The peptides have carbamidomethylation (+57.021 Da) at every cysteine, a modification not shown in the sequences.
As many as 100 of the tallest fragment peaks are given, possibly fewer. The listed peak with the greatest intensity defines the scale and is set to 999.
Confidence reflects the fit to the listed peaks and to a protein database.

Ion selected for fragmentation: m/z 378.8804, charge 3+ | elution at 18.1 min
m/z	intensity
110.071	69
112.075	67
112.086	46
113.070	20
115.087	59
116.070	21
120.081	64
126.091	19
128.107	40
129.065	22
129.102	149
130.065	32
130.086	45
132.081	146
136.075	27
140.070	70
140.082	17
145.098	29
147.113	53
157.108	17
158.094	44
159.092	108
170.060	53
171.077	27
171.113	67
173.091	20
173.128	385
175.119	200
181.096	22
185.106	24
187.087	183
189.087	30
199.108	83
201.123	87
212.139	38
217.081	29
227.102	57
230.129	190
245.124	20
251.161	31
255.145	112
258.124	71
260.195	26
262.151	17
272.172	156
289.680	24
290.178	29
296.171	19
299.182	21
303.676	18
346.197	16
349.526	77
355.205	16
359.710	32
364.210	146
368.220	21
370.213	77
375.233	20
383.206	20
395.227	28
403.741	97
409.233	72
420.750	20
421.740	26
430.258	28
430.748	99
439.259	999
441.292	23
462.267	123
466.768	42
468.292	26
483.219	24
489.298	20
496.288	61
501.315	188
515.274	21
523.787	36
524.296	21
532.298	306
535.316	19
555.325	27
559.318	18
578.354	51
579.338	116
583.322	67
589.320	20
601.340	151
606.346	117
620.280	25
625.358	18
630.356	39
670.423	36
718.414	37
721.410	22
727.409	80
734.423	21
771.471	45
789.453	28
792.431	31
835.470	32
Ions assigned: 175.119 y_1, 272.172 y_2, 409.233 y_3, 579.338 y_5, 368.220 y_6++, 403.741 y_7++, 439.259 y_8++, 532.298 y_9++, 258.124 b_2, 157.108 y_1-H2O, 158.094 y_1-NH3, 255.145 y_2-NH3, 718.414 y_6-NH3, 359.710 y_6-NH3++, 789.453 y_7-NH3, 395.227 y_7-NH3++, 430.748 y_8-NH3++, 523.787 y_9-NH3++, 230.129 a_2, 171.113 GL internal, 299.182 AAR internal, 110.071 imm(H), 112.086 imm(R-NH3), 159.092 imm(W)
Candidate peptides:
1. AWAARGLHPR - 99%
PTMs: none | Elemental formula: C51H79N19O11 | Calculated monoisotopic mass: 1133.6206 Da | Matched intensity: 43% | Cleavages seen: 8 of 9 | Precursor neutral mass: 1133.619 Da

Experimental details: Sample details: run type: standard. The data were collected using HCD fragmentation. The sample consists of synthetic peptides.